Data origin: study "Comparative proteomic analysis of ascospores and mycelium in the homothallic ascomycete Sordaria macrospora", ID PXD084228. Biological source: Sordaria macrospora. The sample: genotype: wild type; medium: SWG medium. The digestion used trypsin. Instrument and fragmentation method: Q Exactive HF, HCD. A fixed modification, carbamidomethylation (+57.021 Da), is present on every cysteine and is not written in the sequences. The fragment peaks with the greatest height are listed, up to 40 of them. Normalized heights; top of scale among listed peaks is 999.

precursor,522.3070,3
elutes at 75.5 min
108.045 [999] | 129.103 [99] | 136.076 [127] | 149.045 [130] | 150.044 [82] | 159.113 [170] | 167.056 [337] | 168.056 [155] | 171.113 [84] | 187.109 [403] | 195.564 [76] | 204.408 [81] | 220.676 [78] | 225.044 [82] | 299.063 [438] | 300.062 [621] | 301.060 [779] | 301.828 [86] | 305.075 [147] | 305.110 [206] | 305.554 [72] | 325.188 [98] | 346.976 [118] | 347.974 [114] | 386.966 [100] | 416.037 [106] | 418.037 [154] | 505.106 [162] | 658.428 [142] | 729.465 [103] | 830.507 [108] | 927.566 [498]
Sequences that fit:
* [Gln->pyro-Glu]-QAAVSVVPTASALVIR [90%]
Mods: cyclisation to pyroglutamate on the N-terminus
Chemical formula: C70H121N19O21
Error: +0.5 ppm
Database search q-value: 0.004
Taxon: Sordaria macrospora
Residues the ladder does not order: Q1-V7, S11-R16
Annotation:
ion	m/z
y6	658.43
y7	729.47
y8	830.51
y9	927.57